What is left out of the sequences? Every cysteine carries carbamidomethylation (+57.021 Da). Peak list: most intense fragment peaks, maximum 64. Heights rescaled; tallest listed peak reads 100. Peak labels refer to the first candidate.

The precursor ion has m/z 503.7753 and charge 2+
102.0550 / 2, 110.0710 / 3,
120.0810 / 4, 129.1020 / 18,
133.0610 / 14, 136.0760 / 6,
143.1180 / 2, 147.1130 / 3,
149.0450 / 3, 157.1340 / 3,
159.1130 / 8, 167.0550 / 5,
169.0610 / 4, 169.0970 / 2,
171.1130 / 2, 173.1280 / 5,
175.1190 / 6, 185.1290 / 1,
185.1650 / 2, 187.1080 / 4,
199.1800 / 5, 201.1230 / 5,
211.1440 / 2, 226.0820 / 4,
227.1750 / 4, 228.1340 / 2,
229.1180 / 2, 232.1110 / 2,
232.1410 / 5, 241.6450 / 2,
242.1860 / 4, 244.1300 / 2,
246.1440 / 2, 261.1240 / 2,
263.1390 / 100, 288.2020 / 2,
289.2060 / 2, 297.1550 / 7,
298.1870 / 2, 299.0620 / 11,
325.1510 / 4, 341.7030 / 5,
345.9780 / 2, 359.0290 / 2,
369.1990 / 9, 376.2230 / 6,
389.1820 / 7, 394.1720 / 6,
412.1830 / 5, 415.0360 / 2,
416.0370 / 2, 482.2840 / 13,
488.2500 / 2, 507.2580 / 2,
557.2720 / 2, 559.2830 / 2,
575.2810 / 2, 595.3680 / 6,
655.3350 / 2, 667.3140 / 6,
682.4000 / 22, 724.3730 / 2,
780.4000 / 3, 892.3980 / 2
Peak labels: 175.1190 y(1) +R, 232.1410 y(2) +G, 369.1990 y(3) +H, 482.2840 y(4) +L, 595.3680 y(5) +L, 298.1870 y(5) 2+, 682.4000 y(6) +S, 341.7030 y(6) 2+, 169.0610 b(2) +AN[Ammonia-loss], 226.0820 b(3) +G, 325.1510 b(4) +V, 412.1830 b(5) +S, 394.1720 b(5)-H2O, 507.2580 b(6)-H2O, 297.1550 a(4), 244.1300 int. GVS, 110.0710 H immonium
Candidates:
#1 AN[Ammonia-loss]GVSLLHGR	0.75

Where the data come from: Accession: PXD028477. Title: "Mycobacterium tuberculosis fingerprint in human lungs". Species in the dataset: Homo sapiens and Mycobacterium tuberculosis H37Rv. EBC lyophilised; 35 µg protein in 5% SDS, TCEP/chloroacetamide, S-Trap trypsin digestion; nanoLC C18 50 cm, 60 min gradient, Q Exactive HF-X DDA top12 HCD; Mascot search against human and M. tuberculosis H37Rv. Recorded for this sample: material: exhaled breath condensate; extract: total protein, trypsin digest. The peptides result from digestion with trypsin. Acquisition was done on Q Exactive HF-X.